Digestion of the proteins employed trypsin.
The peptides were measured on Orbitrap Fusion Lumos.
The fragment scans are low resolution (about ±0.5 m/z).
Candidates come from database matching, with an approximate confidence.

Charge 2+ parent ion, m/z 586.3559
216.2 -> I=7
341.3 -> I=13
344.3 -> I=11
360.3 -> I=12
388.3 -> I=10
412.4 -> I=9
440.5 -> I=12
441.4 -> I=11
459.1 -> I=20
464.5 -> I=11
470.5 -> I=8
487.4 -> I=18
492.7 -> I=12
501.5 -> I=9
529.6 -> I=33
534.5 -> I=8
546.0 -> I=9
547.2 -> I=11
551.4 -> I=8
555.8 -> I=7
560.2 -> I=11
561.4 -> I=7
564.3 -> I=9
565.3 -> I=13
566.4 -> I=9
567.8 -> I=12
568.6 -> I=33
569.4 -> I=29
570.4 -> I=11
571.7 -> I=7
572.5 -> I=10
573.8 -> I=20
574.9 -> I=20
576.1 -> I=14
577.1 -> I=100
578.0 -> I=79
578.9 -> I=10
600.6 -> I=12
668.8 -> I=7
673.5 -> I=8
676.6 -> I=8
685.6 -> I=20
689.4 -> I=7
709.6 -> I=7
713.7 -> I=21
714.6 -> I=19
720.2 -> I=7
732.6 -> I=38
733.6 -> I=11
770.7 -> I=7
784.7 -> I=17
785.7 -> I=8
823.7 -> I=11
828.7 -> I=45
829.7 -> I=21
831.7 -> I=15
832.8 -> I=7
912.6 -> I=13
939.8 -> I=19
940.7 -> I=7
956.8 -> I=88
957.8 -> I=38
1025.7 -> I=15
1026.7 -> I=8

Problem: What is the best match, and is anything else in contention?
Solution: SKQDLLVQLK, 99%

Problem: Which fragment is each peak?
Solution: 388.3 -> y3, 487.4 -> y4, 600.6 -> y5, 713.7 -> y6, 828.7 -> y7, 956.8 -> y8, 216.2 -> b2, 344.3 -> b3, 572.5 -> b5, 685.6 -> b6, 784.7 -> b7, 912.6 -> b8, 1025.7 -> b9, 939.8 -> y8-NH3, 577.1 -> p-H2O++, 785.7 -> b7 isotope, 829.7 -> y7 isotope, 940.7 -> y8-NH3 isotope, 957.8 -> y8 isotope, 1026.7 -> b9 isotope

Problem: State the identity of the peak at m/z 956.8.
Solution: The ion y8 gives the peak at m/z 956.8; it corresponds to the last 8 residues (QDLLVQLK), charge 1+.

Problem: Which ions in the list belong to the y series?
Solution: y3, y4, y5, y6, y7 and y8.